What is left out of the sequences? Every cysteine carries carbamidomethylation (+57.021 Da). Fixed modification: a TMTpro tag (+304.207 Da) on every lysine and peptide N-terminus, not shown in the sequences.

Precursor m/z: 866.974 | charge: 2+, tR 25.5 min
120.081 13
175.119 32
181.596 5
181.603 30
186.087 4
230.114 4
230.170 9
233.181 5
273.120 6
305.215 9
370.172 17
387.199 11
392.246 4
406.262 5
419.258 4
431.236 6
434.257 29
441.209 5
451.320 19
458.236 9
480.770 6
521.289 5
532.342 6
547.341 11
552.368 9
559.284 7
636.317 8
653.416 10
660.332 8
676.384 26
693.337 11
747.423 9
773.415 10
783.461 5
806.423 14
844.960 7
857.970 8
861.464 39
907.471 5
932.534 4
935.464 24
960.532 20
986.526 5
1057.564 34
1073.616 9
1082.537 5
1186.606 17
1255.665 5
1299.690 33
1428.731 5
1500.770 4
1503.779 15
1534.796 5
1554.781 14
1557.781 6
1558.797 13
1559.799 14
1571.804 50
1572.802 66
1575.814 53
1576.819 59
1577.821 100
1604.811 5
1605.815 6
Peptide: ELEANVLTTAPDR
Match confidence: very high
Formula: C68[13C]7H126N18[15N]2O26
Bonds covered: 11 of 12
Organism: Mus musculus
Precursor neutral mass: 1731.933 Da
Order not shown by the fragments: P11-D12
Explained peaks: 861.464: b5 | 1057.564: y10 | 1299.690: y12 | 175.119: y1 | 434.257: b1 | 676.384: b3 | 960.532: b6 | 1186.606: y11 | 370.172: y3-NH3 | 547.341: b2 | 387.199: y3 | 773.415: y7 | 458.236: y4 | 1073.616: b7 | 305.215: whole tag | 747.423: b4 | 857.970: prec-H2O²⁺ | 660.332: y6 | 559.284: y5 | 273.120: y2-NH3 | 441.209: y4-NH3 | 406.262: a1 | 986.526: y9 | 932.534: a6

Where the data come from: Sampled organism(s): Mus musculus. Recorded for this sample: multiplex: pooled TMTpro-16plex channels of mixed experimental conditions. Protease for the digest: trypsin. Note that the data were acquired on Orbitrap Eclipse with HCD fragmentation.